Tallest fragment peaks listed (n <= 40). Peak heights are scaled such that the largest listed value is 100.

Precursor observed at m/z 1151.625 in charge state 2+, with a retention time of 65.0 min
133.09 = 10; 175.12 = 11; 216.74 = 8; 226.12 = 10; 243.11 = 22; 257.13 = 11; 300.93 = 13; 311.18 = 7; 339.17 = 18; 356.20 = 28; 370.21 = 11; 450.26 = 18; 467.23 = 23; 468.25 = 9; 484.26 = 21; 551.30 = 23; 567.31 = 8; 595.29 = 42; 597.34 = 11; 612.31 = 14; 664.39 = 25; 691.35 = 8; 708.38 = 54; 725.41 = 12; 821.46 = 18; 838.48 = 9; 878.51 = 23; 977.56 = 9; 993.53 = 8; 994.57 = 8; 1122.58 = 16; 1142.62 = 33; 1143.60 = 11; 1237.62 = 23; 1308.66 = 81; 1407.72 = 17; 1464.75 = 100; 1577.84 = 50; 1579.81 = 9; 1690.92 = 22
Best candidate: QNLQQLLGVADEDTILTGFAR 99%
PTMs: none | Share of listed intensity explained: 88% | Bond coverage: 16 of 20 | Protein: DNA helicase RecQ (recQ, A0AB35FZ45) | Taxon: Leuconostoc gelidum | Neutral mass: 2301.235 Da
Annotated peaks: 175.12 is y1, 243.11 is b2, 257.13 is QQ internal, 339.17 is b3-NH3, 356.20 is b3, 370.21 is LQQ internal, 450.26 is y4, 467.23 is b4-NH3, 484.26 is b4, 551.30 is y5, 595.29 is b5-NH3, 612.31 is b5, 664.39 is y6, 708.38 is b6-NH3, 725.41 is b6, 821.46 is b7-NH3, 838.48 is b7, 878.51 is y8, 977.56 is b9-NH3, 993.53 is y9, 994.57 is b9, 1122.58 is y10, 1142.62 is parent-H2O++, 1237.62 is y11, 1308.66 is y12, 1407.72 is y13, 1464.75 is y14, 1577.84 is y15, 1690.92 is y16

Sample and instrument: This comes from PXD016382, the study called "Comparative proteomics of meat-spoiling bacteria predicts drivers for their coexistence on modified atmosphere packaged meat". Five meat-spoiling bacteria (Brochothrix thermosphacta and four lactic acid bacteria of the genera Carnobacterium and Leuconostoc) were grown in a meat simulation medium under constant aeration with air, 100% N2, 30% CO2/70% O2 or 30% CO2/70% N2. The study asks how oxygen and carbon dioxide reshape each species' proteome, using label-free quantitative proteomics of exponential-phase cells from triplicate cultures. Conditions of this sample: material: bacterial cells; medium: meat simulation medium; time: exponential growth phase. The digesting enzyme was trypsin. Peptides were fragmented with HCD and the spectra were recorded on Q Exactive HF-X.